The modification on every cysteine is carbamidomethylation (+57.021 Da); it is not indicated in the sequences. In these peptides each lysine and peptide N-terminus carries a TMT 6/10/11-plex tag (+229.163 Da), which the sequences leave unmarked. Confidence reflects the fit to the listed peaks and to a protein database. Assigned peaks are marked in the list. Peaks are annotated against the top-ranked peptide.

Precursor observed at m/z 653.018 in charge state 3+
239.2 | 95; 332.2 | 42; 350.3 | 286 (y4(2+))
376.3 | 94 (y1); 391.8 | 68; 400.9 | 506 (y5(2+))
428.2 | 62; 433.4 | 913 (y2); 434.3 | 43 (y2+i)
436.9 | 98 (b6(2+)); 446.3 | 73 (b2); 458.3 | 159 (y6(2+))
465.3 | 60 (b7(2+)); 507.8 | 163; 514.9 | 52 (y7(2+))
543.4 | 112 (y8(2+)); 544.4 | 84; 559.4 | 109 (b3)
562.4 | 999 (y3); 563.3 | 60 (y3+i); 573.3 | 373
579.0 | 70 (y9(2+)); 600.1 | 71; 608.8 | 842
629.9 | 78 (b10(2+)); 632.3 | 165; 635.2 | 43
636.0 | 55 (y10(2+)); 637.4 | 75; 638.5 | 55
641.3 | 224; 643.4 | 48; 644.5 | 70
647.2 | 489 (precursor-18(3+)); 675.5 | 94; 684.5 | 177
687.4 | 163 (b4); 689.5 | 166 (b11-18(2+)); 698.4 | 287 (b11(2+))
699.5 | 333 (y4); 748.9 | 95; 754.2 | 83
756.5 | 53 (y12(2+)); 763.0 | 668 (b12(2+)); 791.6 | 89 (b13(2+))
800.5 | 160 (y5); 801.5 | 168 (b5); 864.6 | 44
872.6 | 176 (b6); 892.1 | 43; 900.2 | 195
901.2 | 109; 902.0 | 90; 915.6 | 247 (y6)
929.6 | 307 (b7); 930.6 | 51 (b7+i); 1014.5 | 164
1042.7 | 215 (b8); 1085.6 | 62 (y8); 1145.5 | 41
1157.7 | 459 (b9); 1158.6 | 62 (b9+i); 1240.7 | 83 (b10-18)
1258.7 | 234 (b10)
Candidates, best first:
* SELQNAGIDTHEGK (confidence 99%)
Formula: C77[13C]8H139N21[15N]2O29; Monoisotopic mass: 1956.0318 Da

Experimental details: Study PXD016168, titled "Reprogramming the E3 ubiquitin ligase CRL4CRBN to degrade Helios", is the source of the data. Biological source: Homo sapiens. Sample details: run type: fraction series; strain: Jurkat; material: cells; health: T-cell acute lymphoblastic leukemia cell line; time: 4 hours; tmt channels: vehicle (DMSO) x3, ALV1 1 µM, ALV2 1 µM; fraction: 12. Protease: trypsin. Recorded with CID fragmentation (instrument: Orbitrap Fusion Lumos). Expect fragment mass errors of up to 0.5 m/z.